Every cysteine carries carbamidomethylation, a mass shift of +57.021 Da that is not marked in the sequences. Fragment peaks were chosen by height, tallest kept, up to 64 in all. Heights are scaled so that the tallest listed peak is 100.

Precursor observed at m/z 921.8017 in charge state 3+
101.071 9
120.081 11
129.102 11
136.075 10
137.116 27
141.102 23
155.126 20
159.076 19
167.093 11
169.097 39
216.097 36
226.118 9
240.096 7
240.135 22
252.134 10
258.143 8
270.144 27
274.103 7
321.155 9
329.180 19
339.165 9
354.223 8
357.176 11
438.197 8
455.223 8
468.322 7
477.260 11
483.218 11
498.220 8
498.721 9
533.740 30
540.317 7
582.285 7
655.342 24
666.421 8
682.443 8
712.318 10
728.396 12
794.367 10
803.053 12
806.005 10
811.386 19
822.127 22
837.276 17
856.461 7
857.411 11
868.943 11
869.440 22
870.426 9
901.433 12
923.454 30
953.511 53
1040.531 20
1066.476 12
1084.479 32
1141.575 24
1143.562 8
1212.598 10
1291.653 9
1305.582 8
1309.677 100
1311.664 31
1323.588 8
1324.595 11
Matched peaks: 101.071 = a1; 137.116 = y1-H2O; 155.126 = y1; 169.097 = y3-NH3++; 226.118 = internal GPA; 240.096 = b2-H2O; 240.135 = internal SAV-H2O; 252.134 = internal PAT-H2O; 258.143 = internal SAV; 270.144 = internal PAT; 274.103 = internal DSA; 329.180 = internal TQV; 354.223 = y3; 357.176 = internal PATS; 455.223 = a5; 477.260 = y9++; 483.218 = b5; 540.317 = y5; 582.285 = internal PATSPQ; 655.342 = y13++; 712.318 = b7; 728.396 = y7; 794.367 = b8-NH3; 811.386 = b8; 856.461 = y8; 953.511 = y9; 1040.531 = y10; 1066.476 = b11-H2O; 1084.479 = b11; 1141.575 = y11; 1291.653 = y13-H2O; 1309.677 = y13; 1323.588 = b14-H2O; 1324.595 = b14-NH3
Possible sequences:
  QEGPATQVDSAVGTLPATSPQSTSVQAK(+8.01) - 0.90
Error: +0.7 ppm
Intensity explained: 59%
Bonds covered: 13 of 27
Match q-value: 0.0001
Source protein: Isoform 6 of Treacle protein (TCOF1, Q13428-6)
Residues: 1055-1082
Residues whose order the peaks leave open: Q1-A5, T6-Q7, D9-A11, V12-L15, P16-A17, S22-T23, S24-V25, Q26-A27

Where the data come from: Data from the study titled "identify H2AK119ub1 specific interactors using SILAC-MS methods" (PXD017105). Origin (species): Homo sapiens. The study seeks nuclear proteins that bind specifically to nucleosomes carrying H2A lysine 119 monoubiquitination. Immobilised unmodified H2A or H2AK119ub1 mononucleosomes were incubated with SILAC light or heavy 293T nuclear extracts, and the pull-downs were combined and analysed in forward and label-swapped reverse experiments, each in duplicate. For digestion, trypsin was used. MS instrument: Q Exactive | fragmentation: HCD.